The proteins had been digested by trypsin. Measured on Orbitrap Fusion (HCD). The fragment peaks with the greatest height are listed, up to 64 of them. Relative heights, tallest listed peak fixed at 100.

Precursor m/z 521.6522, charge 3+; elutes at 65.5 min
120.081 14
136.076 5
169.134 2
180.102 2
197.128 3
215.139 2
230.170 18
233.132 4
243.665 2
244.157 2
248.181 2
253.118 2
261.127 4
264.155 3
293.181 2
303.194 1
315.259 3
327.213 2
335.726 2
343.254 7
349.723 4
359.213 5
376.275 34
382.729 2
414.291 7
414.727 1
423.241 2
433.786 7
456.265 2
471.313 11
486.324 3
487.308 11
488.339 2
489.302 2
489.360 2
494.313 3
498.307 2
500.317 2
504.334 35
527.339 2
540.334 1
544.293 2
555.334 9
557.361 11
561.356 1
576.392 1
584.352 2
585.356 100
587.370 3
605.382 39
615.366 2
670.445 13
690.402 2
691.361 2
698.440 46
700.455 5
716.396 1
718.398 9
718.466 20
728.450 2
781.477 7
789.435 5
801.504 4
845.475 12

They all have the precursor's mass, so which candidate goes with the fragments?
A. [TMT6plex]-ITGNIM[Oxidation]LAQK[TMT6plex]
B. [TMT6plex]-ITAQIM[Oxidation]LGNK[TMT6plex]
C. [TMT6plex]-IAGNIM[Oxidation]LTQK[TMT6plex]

Select C ([TMT6plex]-IAGNIM[Oxidation]LTQK[TMT6plex]). For the b and y ions, the match counts are 5 for A, 2 for B and 11 for C.

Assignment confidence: confident
Interpreted peaks: 197.128 is int LT-H2O, 215.139 is int LT, 230.170 is whole tag, 233.132 is int IM[Oxidation]-CO, 244.157 is y2-NH3^2+, 261.127 is int IM[Oxidation], 303.194 is y3^2+, 315.259 is a1, 343.254 is b1, 376.275 is y1, 414.291 is b2, 471.313 is b3, 486.324 is y2-H2O, 487.308 is y2-NH3, 500.317 is prec-CH4SO^3+, 504.334 is y2, 557.361 is a4, 585.356 is b4, 587.370 is y3-H2O, 605.382 is y3, 670.445 is a5, 698.440 is b5, 700.455 is y4-H2O, 718.466 is y4, 781.477 is b6-CH4SO, 801.504 is y5-CH4SO, 845.475 is b6